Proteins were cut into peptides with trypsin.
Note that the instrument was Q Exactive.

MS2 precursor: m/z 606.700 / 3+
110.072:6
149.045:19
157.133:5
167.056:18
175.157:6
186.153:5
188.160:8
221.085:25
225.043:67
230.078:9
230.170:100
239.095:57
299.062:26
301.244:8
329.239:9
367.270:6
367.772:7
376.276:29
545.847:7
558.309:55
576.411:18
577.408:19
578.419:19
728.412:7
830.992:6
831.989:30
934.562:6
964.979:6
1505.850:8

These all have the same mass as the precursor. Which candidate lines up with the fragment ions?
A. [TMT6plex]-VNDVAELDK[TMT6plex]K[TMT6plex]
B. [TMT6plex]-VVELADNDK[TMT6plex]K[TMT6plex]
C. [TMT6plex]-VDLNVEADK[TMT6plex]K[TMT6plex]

A
The counts of b and y ions that match are 6 for A, 3 for B and 3 for C.

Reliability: high, 99%
Fragment annotation:
230.170: whole tag
301.244: a1
329.239: b1
367.270: y2^2+
376.276: y1
545.847: y5^2+
558.309: b3
728.412: b5